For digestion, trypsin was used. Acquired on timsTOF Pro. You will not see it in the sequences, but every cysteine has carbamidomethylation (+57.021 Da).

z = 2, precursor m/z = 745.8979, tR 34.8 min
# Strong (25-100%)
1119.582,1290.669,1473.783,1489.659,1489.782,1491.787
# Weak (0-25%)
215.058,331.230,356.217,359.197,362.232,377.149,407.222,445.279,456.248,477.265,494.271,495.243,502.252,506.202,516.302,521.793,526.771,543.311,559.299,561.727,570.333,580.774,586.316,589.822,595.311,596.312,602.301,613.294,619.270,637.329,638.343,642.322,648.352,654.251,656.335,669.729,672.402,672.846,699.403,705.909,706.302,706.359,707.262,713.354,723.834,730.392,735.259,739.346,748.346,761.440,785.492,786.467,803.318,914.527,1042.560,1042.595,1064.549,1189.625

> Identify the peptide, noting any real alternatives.
TVTM[+15.9949]QELINNIAK
Reliability: firm

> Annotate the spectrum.
331.230 is y3, 356.217 is int ELI, 377.149 is int TM[+15.9949]Q, 445.279 is y4, 521.793 is y9^2, 586.316 is y10-H2O^2, 595.311 is y10^2, 637.329 is y11-NH3^2, 672.402 is y6, 706.302 is b6, 785.492 is y7, 914.527 is y8, 1042.595 is y9, 1189.625 is y10, 1290.669 is y11

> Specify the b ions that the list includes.
b6.

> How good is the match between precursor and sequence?
Calc. m/z 745.8978, error +0.1 ppm.

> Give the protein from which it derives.
ATP synthase subunit beta (atpD, Q9A2V9), residues 219 to 231.

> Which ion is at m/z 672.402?
The peak at m/z 672.402 is y6: the last 6 residues (INNIAK), charge 1+.